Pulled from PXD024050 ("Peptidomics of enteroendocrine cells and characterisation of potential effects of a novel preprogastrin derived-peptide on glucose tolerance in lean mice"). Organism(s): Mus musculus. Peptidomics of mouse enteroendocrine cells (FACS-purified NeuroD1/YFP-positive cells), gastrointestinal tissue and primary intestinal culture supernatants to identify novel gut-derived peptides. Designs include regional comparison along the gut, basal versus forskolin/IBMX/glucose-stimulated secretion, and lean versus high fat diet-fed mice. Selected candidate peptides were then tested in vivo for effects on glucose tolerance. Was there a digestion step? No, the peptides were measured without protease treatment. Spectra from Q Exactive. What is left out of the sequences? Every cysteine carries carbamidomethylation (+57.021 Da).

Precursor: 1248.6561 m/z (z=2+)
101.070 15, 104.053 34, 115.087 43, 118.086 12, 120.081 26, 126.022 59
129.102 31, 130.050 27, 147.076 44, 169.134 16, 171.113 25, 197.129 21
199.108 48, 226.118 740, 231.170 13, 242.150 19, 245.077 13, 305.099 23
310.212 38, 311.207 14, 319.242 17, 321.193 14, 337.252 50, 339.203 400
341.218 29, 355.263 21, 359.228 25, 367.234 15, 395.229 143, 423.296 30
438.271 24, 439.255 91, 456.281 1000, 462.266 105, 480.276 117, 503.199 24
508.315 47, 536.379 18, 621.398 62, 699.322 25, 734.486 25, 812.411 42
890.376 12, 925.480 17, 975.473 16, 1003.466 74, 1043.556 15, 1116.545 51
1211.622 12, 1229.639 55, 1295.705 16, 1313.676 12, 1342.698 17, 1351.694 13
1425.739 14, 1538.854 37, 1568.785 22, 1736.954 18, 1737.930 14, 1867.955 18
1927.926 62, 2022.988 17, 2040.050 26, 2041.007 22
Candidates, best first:
  [+42.0106]-MMPTPVILLKEGTDSSQGIPQLV (99%)
Molecular formula: C110H186N26O35S2
Explained intensity: 55%
Cleavages seen: 13 of 22
Organism: Mus musculus
Precursor neutral mass: 2495.298 Da
Residues the ladder does not order: M1-M2, P3-T4, P5-V6, L9-E11, G12-T13, S15-G18
Ions assigned: {"101.070": "imm. Q", "104.053": "imm. M", "118.086": "y1", "231.170": "y2", "305.099": "b2", "310.212": "int. PVI", "339.203": "int. IPQ", "341.218": "y3-H2O", "359.228": "y3", "395.229": "int. PTPV", "423.296": "int. PVIL", "438.271": "y4-H2O", "439.255": "y4-NH3", "456.281": "y4", "503.199": "b4", "508.315": "int. PTPVI", "536.379": "int. PVILL", "621.398": "int. PTPVIL", "699.322": "b6", "812.411": "b7", "925.480": "b8", "1043.556": "y10", "1295.705": "b11", "1568.785": "b14", "1927.926": "b18", "2022.988": "b19-H2O", "2041.007": "b19"}